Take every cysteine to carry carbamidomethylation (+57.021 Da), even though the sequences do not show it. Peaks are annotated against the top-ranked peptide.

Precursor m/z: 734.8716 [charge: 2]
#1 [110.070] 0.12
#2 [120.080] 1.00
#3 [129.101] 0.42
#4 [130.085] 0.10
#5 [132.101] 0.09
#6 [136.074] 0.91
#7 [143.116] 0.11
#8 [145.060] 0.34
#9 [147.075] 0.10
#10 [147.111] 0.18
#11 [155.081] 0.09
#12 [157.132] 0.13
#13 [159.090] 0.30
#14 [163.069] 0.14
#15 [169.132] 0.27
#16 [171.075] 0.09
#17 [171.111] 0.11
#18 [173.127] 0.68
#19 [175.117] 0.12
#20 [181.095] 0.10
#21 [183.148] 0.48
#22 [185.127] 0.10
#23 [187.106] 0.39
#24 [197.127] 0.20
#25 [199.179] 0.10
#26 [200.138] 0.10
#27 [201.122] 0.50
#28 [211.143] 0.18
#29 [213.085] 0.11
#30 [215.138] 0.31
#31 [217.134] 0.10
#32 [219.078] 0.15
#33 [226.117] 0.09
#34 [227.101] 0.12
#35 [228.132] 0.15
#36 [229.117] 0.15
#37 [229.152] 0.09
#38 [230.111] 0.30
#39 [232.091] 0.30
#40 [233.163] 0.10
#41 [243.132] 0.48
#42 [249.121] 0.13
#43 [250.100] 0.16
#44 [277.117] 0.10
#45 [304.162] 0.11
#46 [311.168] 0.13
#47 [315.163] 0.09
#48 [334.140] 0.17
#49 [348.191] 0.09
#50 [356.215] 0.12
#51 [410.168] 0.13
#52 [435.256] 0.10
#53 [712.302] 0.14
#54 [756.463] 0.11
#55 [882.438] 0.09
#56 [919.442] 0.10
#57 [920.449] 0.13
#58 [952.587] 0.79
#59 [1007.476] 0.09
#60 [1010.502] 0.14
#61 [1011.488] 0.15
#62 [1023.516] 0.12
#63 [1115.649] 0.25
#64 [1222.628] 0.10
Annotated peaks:
* 120.080 = imm F
* 145.060 = y2-H2O
* 163.069 = y2
* 173.127 = a2
* 201.122 = b2
* 232.091 = y3-H2O
* 250.100 = y3
* 311.168 = internal-PVN
* 315.163 = internal-NSL
* 348.191 = b3
* 410.168 = internal-FFD
* 920.449 = b8
* 1007.476 = b9
Ranking: {"TVFFDPVNSLVSGS": "75%", "other": "25%"}
Neutral mass: 1467.729 Da

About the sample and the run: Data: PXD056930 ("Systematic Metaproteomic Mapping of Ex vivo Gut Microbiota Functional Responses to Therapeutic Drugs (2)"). Experimental condition: organism: human gut metagenome; material: feces (ex vivo cultured gut microbiota). The digest was prepared with trypsin. The fragmentation method was HCD, and the measurements were made on Orbitrap Exploris 480.